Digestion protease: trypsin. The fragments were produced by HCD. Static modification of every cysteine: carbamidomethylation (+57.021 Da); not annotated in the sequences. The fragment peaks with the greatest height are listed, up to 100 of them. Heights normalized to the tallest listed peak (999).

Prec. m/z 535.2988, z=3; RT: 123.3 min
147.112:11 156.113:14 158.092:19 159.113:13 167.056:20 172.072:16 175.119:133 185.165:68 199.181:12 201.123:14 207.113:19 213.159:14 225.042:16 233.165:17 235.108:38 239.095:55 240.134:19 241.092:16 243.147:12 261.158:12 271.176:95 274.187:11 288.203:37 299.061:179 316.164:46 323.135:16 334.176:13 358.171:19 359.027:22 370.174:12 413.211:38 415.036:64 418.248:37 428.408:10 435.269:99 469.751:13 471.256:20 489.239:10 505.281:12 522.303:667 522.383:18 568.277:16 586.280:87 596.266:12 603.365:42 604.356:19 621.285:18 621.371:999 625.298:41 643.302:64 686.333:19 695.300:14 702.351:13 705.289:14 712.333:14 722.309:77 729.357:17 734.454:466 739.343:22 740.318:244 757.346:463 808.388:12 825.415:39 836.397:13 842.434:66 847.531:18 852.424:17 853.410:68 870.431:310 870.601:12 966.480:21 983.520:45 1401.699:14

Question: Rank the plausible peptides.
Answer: KNDLDGNILVSFIR
Estimated probability: 99%

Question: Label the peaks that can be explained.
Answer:
mz,ion
158.092,y1-NH3
172.072,int(GN)
175.119,y1
185.165,int(LV-CO)
207.113,int(SF-CO)
213.159,int(LV)
233.165,int(FI-CO)
235.108,int(SF)
243.147,b2
261.158,int(FI)
271.176,y2-NH3
288.203,y2
316.164,int(VSF-H2O)
334.176,int(VSF)
358.171,b3
370.174,b7-H2O++
418.248,y3-NH3
435.269,y3
471.256,b4
505.281,y4-NH3
522.303,y4
568.277,b5-H2O
586.280,b5
603.365,y5-H2O
621.371,y5
625.298,b6-H2O
643.302,b6
729.357,a7
734.454,y6
739.343,b7-H2O
740.318,b7-NH3
757.346,b7
842.434,a8
847.531,y7
852.424,b8-H2O
853.410,b8-NH3
870.431,b8
966.480,b9-NH3
983.520,b9

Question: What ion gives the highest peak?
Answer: m/z 621.371 = y5; the last 5 residues (VSFIR), charge 1+.